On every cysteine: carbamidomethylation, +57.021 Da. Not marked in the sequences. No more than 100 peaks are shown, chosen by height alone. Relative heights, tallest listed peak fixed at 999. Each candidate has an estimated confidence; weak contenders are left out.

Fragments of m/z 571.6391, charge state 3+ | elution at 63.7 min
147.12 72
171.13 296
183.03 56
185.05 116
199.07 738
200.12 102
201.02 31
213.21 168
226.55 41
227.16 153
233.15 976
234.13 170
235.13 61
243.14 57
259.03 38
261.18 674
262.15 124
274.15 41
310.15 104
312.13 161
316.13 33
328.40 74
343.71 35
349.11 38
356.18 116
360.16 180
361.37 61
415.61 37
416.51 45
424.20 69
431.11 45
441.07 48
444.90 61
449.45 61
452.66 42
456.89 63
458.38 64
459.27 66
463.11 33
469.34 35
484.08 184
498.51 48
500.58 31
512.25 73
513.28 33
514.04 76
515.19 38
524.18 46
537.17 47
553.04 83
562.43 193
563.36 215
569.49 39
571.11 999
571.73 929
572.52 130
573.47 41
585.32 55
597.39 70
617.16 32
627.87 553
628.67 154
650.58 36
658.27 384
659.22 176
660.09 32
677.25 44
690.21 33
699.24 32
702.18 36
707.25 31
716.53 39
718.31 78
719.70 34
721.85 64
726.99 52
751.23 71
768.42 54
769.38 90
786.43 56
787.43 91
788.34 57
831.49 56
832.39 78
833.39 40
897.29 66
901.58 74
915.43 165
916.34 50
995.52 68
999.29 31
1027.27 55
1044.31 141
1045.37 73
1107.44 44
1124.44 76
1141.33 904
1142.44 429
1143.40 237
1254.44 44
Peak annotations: 147.12 (y1 +K), 310.15 (y2 +Y), 424.20 (y3 +N), 658.27 (y5 +PH), 786.43 (y6 +Q), 915.43 (y7 +E), 458.38 (y7^2), 1044.31 (y8 +E), 1141.33 (y9 +P), 1254.44 (y10 +L), 627.87 (y10^2), 677.25 (y11^2 +V), 726.99 (y12^2 +V), 261.18 (b2 +FI), 360.16 (b3 +V), 459.27 (b4 +V), 769.38 (y6-NH3), 562.43 (y9-H2O^2), 233.15 (a2), 659.22 (y5 13C), 916.34 (y7 13C), 1045.37 (y8 13C), 1142.44 (y9 13C)
Call: FIVVLPEEQPHNYK [99%]
Theoretical neutral mass: 1711.8934 Da; Error: +1.2 ppm; Share of listed intensity explained: 41%; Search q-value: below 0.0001; From protein: Dipeptidase (pepD, D6GQM1); Location: 36-49; Order taken from the database: F1-I2, P10-H11

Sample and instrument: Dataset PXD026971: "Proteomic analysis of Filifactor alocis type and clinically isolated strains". Sample origin: Filifactor alocis. Digestion: trypsin. Fragmentation was carried out by HCD, with Orbitrap Fusion as the instrument. MS2 resolution: low (0.5 m/z tolerance).